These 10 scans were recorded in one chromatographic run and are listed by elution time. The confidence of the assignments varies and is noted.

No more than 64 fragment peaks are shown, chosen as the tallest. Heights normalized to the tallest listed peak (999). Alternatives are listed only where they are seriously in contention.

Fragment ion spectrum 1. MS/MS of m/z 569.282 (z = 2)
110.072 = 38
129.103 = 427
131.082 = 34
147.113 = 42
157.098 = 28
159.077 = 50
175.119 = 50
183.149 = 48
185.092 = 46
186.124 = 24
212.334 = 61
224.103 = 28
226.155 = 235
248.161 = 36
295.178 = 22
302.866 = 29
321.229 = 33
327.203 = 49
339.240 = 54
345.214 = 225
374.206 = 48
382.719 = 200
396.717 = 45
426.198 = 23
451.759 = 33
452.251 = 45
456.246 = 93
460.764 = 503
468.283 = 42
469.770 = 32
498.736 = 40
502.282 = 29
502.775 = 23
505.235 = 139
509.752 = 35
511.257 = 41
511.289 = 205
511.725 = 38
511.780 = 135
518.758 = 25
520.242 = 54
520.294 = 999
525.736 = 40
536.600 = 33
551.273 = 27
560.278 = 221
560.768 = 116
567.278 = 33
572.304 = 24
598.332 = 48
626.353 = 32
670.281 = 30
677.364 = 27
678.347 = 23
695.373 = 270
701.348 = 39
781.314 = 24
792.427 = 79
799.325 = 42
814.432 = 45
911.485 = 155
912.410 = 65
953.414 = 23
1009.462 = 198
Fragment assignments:
ion	m/z
y2	248.161
y3	345.214
y6	670.281
y7	799.325
y8	912.410
y9	1009.462
y9^2	505.235
b2	226.155
b3	339.240
b4	468.283
b6	626.353
b9^2	509.752
y3-H2O	327.203
y6-H3PO4	572.304
y7-H3PO4	701.348
y7-H2O	781.314
y8-H3PO4	814.432
y9-H3PO4	911.485
y9-H3PO4^2	456.246
b3-H2O	321.229
b7-H3PO4	695.373
b8-H3PO4	792.427
b8-H3PO4^2	396.717
b9-H3PO4^2	460.764
prec-H3PO4^2	520.294
prec-H2O^2	560.278
prec-NH3^2	560.768
internal-TG-CO	131.082
internal-TG	159.077
Sequence: KPIETGS[Phospho]PKT
Est. probability: 0.99
Modified residues: phosphorylation on S7
Chemical formula: C46H81N12O19P
Peptide ends: one end was not made by the enzyme
Order taken from the database: T5-G6

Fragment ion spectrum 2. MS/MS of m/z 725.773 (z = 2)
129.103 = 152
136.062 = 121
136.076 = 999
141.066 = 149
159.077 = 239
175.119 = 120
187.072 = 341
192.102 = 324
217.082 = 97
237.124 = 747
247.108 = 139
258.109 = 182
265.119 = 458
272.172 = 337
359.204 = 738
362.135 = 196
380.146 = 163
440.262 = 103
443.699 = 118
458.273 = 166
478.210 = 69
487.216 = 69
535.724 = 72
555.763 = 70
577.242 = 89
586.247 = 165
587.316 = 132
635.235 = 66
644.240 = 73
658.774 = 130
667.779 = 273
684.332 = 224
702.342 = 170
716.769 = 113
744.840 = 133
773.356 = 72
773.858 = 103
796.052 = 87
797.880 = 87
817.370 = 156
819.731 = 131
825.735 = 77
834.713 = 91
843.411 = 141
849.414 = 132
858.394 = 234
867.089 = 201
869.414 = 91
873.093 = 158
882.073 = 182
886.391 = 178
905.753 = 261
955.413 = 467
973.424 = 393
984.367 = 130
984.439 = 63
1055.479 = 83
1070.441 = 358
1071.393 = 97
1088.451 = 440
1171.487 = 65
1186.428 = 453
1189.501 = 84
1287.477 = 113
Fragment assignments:
ion	m/z
y1	175.119
y2	272.172
y3	359.204
y4	458.273
y5	587.316
y6	702.342
y7	817.370
y8	984.367
y9	1071.393
y10	1186.428
y11	1287.477
y11^2	644.240
b2	265.119
b3	380.146
y4-H2O	440.262
y6-H2O	684.332
y8-H3PO4	886.391
y8-H3PO4^2	443.699
y9-H3PO4	973.424
y9-H3PO4^2	487.216
y10-H3PO4	1088.451
y11-H3PO4	1189.501
y11-H2O^2	635.235
b2-H2O	247.108
b3-H2O	362.135
a2	237.124
prec-H2O^2	716.769
internal-TD	217.082
immonium Y	136.076
Sequence: YTDSS[Phospho]DDEVSPR
Est. probability: 0.99
Modified residues: phosphorylation on S5
Chemical formula: C55H84N15O29P
Peptide ends: one end was not made by the enzyme
Order taken from the database: none

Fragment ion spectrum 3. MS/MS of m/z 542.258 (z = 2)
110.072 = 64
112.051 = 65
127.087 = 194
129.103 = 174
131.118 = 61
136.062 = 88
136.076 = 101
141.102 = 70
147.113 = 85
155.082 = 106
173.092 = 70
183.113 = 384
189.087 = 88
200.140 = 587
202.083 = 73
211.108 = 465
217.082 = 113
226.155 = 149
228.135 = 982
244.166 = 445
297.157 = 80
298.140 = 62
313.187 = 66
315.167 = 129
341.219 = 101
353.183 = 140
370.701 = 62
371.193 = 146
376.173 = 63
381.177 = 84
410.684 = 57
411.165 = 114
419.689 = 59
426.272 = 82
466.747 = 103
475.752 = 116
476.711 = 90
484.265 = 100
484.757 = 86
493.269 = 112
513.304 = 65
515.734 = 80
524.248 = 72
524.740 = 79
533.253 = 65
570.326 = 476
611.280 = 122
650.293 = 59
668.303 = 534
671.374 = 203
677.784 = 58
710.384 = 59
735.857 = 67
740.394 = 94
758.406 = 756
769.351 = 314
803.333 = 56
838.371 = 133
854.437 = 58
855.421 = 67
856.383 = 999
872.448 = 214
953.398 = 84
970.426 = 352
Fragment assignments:
ion	m/z
y1	147.113
y2	244.166
y3	411.165
y4	524.248
y5	611.280
y6	668.303
y7	769.351
y8	856.383
y9	970.426
b2	228.135
b3	315.167
y1-H2O	129.103
y2-H2O	226.155
y3-H3PO4	313.187
y4-H3PO4	426.272
y5-H3PO4	513.304
y6-H3PO4	570.326
y6-H2O	650.293
y7-H3PO4	671.374
y7-H2O^2	376.173
y8-H3PO4	758.406
y8-H2O	838.371
y8-H2O^2	419.689
y9-H3PO4	872.448
y9-NH3	953.398
y9-H2O^2	476.711
b2-NH3	211.108
b3-H2O	297.157
b3-NH3	298.140
a2	200.140
prec-H3PO4^2	493.269
prec-H2O^2	533.253
internal-ST	189.087
internal-NS	202.083
Sequence: LNSTGSLS[Phospho]PK
Est. probability: 0.99
Modified residues: phosphorylation on S8
Chemical formula: C42H75N12O19P
Peptide ends: one end was not made by the enzyme
Order taken from the database: none

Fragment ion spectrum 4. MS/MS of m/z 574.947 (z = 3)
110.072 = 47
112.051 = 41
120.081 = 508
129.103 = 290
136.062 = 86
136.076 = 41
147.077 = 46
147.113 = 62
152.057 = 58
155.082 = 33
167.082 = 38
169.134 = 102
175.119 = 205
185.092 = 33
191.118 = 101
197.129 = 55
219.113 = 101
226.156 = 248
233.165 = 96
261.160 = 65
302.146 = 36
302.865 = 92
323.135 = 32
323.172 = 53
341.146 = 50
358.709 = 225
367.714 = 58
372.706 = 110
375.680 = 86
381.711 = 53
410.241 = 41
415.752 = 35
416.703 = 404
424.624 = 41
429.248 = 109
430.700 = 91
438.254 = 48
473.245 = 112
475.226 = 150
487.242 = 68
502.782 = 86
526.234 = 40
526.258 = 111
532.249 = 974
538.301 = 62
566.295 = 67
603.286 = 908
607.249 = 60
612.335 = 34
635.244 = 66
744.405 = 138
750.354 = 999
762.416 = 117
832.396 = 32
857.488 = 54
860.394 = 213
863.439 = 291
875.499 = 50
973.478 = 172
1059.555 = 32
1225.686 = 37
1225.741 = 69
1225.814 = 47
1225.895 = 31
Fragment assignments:
ion	m/z
y1	175.119
y4	475.226
y5	532.249
y6	603.286
y6^2	302.146
y7	750.354
y7^2	375.680
y8	863.439
y10	1059.555
b2	226.156
b4	410.241
b8	860.394
b8^2	430.700
b9	973.478
b9^2	487.242
y9-NH3^2	473.245
b6-H3PO4	566.295
b8-H3PO4	762.416
b8-H3PO4^2	381.711
b9-H3PO4	875.499
b9-H3PO4^2	438.254
a8	832.396
internal-PS-H2O	167.082
internal-PV-CO	169.134
internal-PS	185.092
internal-FA-CO	191.118
internal-PV	197.129
internal-FA	219.113
internal-IF-CO	233.165
internal-IF	261.160
internal-PSSS[Phospho]PV	635.244
immonium F	120.081
Sequence: PKPSSS[Phospho]PVIFAGGQDR
Est. probability: 0.75
Other candidates: PKPSS[Phospho]SPVIFAGGQDR, 0.25
Too few site-determining ions to place the modification firmly.

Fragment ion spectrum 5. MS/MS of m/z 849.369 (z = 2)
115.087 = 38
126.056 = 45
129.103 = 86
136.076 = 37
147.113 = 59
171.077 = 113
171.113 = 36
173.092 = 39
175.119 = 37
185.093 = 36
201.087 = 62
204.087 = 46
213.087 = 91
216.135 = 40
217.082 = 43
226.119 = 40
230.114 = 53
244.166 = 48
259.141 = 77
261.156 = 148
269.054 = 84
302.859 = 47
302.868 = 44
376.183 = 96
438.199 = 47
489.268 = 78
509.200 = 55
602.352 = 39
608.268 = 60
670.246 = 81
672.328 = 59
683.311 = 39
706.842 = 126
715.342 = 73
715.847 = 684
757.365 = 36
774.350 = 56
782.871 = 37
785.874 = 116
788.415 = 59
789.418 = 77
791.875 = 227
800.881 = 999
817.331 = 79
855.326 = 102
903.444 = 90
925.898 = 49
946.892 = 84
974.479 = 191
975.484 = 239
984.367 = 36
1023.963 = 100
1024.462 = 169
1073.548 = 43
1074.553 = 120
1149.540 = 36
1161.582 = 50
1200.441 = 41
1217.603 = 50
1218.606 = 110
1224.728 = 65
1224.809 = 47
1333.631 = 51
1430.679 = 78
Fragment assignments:
ion	m/z
y1	147.113
y2	261.156
y3	376.183
y4	489.268
y5	602.352
y7	788.415
y8	903.444
y9	974.479
y10	1073.548
y12	1217.603
y14^2	715.342
b2	269.054
y1-H2O	129.103
b2-H3PO4	171.077
Sequence: ST[Phospho]PDGSVADGEILDNK
Est. probability: 0.60
Other candidates: S[Phospho]TPDGSVADGEILDNK, 0.40
Too few site-determining ions to place the modification firmly.

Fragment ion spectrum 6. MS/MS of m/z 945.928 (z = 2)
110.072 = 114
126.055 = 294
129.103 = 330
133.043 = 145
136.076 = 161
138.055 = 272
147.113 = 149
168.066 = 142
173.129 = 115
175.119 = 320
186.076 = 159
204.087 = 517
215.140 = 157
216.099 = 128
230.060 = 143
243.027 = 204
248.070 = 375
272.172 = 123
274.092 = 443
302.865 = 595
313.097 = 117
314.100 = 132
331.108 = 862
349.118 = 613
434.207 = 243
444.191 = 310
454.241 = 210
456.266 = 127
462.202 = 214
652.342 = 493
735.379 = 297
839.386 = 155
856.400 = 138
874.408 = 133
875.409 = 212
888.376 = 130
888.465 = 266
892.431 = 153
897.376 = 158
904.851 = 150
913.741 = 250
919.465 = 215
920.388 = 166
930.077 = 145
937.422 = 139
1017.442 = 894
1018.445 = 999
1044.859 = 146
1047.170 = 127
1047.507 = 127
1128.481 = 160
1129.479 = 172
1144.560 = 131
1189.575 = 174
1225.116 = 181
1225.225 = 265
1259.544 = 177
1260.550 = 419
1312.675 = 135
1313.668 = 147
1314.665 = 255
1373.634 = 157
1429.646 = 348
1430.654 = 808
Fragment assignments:
ion	m/z
y5	454.241
y7	652.342
y9	920.388
y10	1017.442
y12	1259.544
y14	1429.646
b2	248.070
b3	349.118
b4	462.202
b8	874.408
y8-H3PO4	735.379
y10-H3PO4	919.465
y11-NH3	1128.481
b2-H2O	230.060
b3-H2O	331.108
b4-H2O	444.191
b8-H2O	856.400
a1	133.043
a4	434.207
immonium H	110.072
y10 isotope	1018.445
y11-NH3 isotope	1129.479
Sequence: C[Carbamidomethyl]STIGLNQPST[Phospho]PTHAAGV
Est. probability: 0.90
Other candidates: C[Carbamidomethyl]STIGLNQPS[Phospho]TPTHAAGV, 0.10
Too few site-determining ions to place the modification firmly.
Modified residues: carbamidomethylation on C1 and phosphorylation on T11
Chemical formula: C75H124N23O30PS
Peptide ends: one end was not made by the enzyme
Order taken from the database: C1-S2, G5-L6, N7-Q8, S10-T11, P12-T13, H14-V18

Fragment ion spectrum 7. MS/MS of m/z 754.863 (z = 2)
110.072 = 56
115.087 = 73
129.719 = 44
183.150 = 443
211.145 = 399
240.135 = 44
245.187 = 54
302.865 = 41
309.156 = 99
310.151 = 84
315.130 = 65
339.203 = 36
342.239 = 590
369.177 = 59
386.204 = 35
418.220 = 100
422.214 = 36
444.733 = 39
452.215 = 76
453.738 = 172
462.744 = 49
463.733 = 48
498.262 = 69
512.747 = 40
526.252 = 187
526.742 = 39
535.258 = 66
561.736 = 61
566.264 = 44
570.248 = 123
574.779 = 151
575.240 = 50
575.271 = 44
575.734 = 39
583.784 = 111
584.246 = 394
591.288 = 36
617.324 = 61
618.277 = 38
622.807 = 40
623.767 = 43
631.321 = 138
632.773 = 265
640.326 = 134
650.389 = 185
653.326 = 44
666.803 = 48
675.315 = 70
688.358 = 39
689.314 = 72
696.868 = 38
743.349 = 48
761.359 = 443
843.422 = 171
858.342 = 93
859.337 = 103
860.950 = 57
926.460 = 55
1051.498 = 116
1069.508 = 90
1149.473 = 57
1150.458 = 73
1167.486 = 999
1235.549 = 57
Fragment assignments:
ion	m/z
y2	245.187
y3	342.239
y6	650.389
b3	310.151
b6	591.288
b8	859.337
b11	1167.486
b11^2	584.246
b12^2	632.773
b13^2	689.314
b8-H3PO4	761.359
b11-H3PO4	1069.508
b11-H2O	1149.473
b11-NH3	1150.458
b11-H3PO4^2	535.258
b11-H2O^2	575.240
b11-NH3^2	575.734
b12-H3PO4^2	583.784
b12-H2O^2	623.767
b13-H3PO4^2	640.326
internal-PL-CO	183.150
internal-PL	211.145
internal-PPN	309.156
internal-PPSS	369.177
immonium H	110.072
Sequence: ATHPPSST[Phospho]PPNPLL
Est. probability: 0.55
Other candidates: ATHPPSS[Phospho]TPPNPLL, 0.35
Too few site-determining ions to place the modification firmly.

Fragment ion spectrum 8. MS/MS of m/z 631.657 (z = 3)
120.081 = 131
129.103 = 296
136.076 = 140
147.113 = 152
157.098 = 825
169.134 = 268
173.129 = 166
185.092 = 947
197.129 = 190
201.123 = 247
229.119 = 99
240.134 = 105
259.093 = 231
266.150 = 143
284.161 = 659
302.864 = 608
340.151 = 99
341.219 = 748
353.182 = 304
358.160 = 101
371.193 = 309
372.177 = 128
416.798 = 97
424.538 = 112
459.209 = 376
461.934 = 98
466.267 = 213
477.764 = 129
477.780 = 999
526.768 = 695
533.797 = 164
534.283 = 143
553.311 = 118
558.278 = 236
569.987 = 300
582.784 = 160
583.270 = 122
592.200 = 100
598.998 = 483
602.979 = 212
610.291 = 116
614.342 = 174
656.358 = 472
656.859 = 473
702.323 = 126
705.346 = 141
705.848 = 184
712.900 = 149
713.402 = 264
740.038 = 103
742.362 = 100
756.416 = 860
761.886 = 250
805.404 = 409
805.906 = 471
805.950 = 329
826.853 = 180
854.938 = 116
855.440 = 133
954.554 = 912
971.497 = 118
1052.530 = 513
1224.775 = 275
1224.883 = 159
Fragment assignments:
ion	m/z
y1	147.113
y3	341.219
y6	702.323
y9	1052.530
y9^2	526.768
y12^2	705.346
y13^2	761.886
y14^2	805.404
y15^2	854.938
b2	185.092
b3	284.161
b4	371.193
b7	742.362
y1-H2O	129.103
y9-H3PO4	954.554
y9-H3PO4^2	477.780
y12-H3PO4^2	656.358
y13-H3PO4^2	712.900
y14-H3PO4^2	756.416
y15-H3PO4^2	805.950
b3-H2O	266.150
b4-H2O	353.182
b5-H2O	466.267
a2	157.098
prec-H3PO4^3	598.998
internal-PV-CO	169.134
internal-SI-CO	173.129
internal-PV	197.129
internal-SI	201.123
internal-EV	229.119
internal-EE	259.093
internal-EEV-H2O	340.151
internal-EEV	358.160
internal-IEE	372.177
internal-SIEE	459.209
y12-H3PO4^2 isotope	656.859
y12^2 isotope	705.848
y14^2 isotope	805.906
y15^2 isotope	855.440
Sequence: SPVSIEEVPPRPPS[Phospho]PPK
Est. probability: 0.99
Modified residues: phosphorylation on S14
Chemical formula: C82H134N21O28P
Peptide ends: one end was not made by the enzyme
Order taken from the database: S1-P2, P9-R11, P12-S14

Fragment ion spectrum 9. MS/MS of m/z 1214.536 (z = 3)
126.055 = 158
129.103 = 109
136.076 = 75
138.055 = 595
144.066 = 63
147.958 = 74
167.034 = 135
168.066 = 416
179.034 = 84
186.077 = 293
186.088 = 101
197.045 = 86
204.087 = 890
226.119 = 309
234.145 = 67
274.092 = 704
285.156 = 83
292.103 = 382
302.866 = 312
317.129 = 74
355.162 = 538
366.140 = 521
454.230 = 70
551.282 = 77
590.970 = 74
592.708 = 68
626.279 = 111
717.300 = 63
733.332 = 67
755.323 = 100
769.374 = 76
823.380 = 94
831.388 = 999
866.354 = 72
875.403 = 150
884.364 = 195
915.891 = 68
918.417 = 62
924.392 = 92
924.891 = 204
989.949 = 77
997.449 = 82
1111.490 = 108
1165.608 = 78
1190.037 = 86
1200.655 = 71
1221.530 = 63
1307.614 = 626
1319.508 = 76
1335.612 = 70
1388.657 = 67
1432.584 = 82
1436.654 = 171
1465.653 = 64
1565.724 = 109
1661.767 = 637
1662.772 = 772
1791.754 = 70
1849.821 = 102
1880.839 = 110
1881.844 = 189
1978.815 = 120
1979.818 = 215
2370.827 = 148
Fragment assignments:
ion	m/z
y2	234.145
y4	454.230
y6	626.279
y7	755.323
y8	884.364
y9	997.449
y10	1111.490
y12	1307.614
y13	1436.654
y15	1661.767
y15^2	831.388
y17	1849.821
b11	1319.508
b12	1432.584
b16^2	924.392
b17	1978.815
y1-H2O	129.103
y8-H2O	866.354
b11-H3PO4	1221.530
b13-H3PO4	1465.653
b13-H3PO4^2	733.332
b16-H3PO4^2	875.403
b17-H3PO4	1880.839
internal-VQG	285.156
internal-QGM	317.129
internal-PQE	355.162
internal-PQEPV	551.282
immonium Y	136.076
b16^2 isotope	924.891
y15 isotope	1662.772
b17-H3PO4 isotope	1881.844
b17 isotope	1979.818
Sequence: YVSS[Phospho]EGTEKEEIMVQGMPQEPVNIEEGDGYSK picked at isotope +2
Est. probability: 0.40
Other candidates: YVS[Phospho]SEGTEKEEIMVQGMPQEPVNIEEGDGYSK picked at isotope +2, 0.35; YVSSEGT[Phospho]EKEEIMVQGMPQEPVNIEEGDGYSK picked at isotope +2, 0.10
Too few site-determining ions to place the modification firmly.

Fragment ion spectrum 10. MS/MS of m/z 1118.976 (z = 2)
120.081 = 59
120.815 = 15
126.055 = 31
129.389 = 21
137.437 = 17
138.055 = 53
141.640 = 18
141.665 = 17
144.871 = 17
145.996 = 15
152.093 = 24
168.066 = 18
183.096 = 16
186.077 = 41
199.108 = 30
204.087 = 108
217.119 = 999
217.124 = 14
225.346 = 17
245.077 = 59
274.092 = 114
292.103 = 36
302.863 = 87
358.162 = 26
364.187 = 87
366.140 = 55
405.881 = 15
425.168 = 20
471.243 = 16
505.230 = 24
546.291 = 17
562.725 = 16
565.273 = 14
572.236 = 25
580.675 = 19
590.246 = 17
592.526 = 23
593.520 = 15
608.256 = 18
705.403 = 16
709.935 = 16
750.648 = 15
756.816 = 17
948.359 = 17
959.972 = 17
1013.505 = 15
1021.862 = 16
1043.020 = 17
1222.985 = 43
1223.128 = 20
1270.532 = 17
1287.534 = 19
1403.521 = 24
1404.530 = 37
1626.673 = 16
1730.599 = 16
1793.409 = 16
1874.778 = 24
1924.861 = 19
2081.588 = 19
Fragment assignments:
ion	m/z
y2	217.119
y3	364.187
b5	608.256
b12	1403.521
y2-H2O	199.108
b5-H2O	590.246
internal-DE	245.077
internal-IDE	358.162
internal-EIID	471.243
internal-IDEF	505.230
immonium F	120.081
b12 isotope	1404.530
Sequence: ETETFSDSS[Phospho]PIEIIDEFPT
Est. probability: 0.40
Other candidates: ETETFSDS[Phospho]SPIEIIDEFPT, 0.10; ETETFS[Phospho]DSSPIEIIDEFPT, 0.05
Too few site-determining ions to place the modification firmly.

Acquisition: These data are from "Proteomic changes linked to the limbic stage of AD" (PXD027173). The biological source of the sample is Homo sapiens. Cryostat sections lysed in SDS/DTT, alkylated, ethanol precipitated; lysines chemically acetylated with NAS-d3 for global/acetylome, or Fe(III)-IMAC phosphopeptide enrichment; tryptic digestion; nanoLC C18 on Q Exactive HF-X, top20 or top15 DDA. Sample conditions: material: brain tissue, entorhinal cortex; clinical group: Alzheimer's disease (Braak stage III-IV); extract: Fe(III)-IMAC phosphopeptide enrichment. Proteins were cut into peptides with trypsin. Fragmentation used: HCD.